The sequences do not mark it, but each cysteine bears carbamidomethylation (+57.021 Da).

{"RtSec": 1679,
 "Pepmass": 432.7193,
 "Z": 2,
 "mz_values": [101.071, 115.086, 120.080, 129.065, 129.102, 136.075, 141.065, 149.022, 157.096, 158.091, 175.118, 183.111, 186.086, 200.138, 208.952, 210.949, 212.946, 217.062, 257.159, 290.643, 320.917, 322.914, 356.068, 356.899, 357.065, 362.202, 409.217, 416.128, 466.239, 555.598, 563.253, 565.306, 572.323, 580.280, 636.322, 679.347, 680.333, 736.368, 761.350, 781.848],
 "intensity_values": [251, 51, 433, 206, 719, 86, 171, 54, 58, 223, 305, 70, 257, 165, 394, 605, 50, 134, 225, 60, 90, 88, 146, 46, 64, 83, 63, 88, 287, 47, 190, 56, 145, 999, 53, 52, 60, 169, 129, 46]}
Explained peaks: 175.118 = y_1+, 409.217 = y_3+, 466.239 = y_4+, 580.280 = y_5+, 290.643 = y_5++, 679.347 = y_6+, 736.368 = y_7+, 129.065 = b_2+, 186.086 = b_3+, 563.253 = y_5-NH3+, 101.071 = a_2+, 158.091 = a_3+, 129.102 = int GV-CO, 157.096 = int GV, 120.080 = Imm-F
Top candidate: GAGVNGSFR
Estimated confidence: 99%
Runners-up: -
Formula: C36H57N13O12; Precursor error: -1.1 ppm; Explained intensity: 58%; Bond coverage: 6 of 8; Neutral mass: 863.424 Da; Order not shown by the fragments: G1-A2, S7-F8

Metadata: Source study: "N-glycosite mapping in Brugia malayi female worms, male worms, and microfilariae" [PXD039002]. The sample originates from Brugia malayi. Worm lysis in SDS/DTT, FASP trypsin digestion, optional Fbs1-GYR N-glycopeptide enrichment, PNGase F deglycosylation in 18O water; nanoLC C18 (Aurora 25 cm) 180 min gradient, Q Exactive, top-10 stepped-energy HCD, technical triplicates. Sample conditions: material: whole worms; time: adult female; treatment: PNGase F deglycosylation in 18O water; extract: total tryptic peptides (no enrichment). Enzyme used for proteolysis: trypsin. Fragment spectra were generated by HCD and measured on Q Exactive.